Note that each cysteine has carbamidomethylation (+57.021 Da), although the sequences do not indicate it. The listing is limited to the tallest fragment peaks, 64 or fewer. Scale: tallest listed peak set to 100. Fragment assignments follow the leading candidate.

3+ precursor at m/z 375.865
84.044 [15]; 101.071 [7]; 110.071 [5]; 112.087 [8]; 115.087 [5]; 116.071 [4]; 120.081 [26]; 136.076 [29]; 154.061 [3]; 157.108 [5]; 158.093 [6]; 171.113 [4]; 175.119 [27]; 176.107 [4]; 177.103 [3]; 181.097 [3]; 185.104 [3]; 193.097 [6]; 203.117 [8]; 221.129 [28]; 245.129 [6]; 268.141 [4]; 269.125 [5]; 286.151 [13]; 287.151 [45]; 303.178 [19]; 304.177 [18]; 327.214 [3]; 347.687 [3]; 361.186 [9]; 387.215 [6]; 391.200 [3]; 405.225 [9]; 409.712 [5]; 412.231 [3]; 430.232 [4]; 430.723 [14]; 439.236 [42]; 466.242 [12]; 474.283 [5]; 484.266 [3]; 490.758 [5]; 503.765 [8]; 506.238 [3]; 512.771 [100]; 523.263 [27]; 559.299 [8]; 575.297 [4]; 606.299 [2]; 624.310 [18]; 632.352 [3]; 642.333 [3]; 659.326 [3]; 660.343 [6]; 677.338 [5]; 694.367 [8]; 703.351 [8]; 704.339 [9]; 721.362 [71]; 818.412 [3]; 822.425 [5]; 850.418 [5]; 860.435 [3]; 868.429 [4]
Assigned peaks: 175.12 = y1+ +R, 303.18 = y2+ +Q, 466.24 = y3+ +Y, 523.26 = y4+ +G, 624.31 = y5+ +T, 721.36 = y6+ +P, 361.19 = y6++, 439.24 = y7++ +R, 512.77 = y8++ +F, 405.23 = b3+ +TFR, 203.12 = b3++, 660.34 = b6+ +PTG, 157.11 = y1-H2O+, 158.09 = y1-NH3+, 286.15 = y2-NH3+, 506.24 = y4-NH3+, 606.30 = y5-H2O+, 703.35 = y6-H2O+, 704.34 = y6-NH3+, 860.44 = y7-NH3+, 430.23 = y7-H2O++, 430.72 = y7-NH3++, 503.77 = y8-H2O++, 387.22 = b3-H2O+, 484.27 = b4-H2O+, 642.33 = b6-H2O+, 221.13 = a2+, 632.35 = a6+, 304.18 = int FR, 412.23 = int RPTG, 84.04 = imm. Q-NH3, 101.07 = imm. Q, 112.09 = imm. R-NH3, 120.08 = imm. F, 136.08 = imm. Y
Interpretation: TFRPTGYQR
Posterior probability: 99%
Chemical formula: C50H76N16O14
Matched intensity: 77%
Bond coverage: 8 of 8
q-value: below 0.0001
Protein match: Rhoptry neck protein 2 (RON2, B6KV60)
Position in protein: 65-73
Taxon: Toxoplasma gondii
Precursor neutral mass: 1124.573 Da

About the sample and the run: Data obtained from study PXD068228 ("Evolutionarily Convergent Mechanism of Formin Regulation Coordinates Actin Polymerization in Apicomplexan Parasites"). Sample from Toxoplasma gondii ME49. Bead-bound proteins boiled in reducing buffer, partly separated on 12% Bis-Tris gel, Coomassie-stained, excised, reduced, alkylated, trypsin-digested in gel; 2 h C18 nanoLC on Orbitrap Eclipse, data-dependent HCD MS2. Conditions of this sample: strain: ME49; extract: in-gel tryptic digest. Enzymatic digestion was performed using trypsin. Spectra from Orbitrap Eclipse.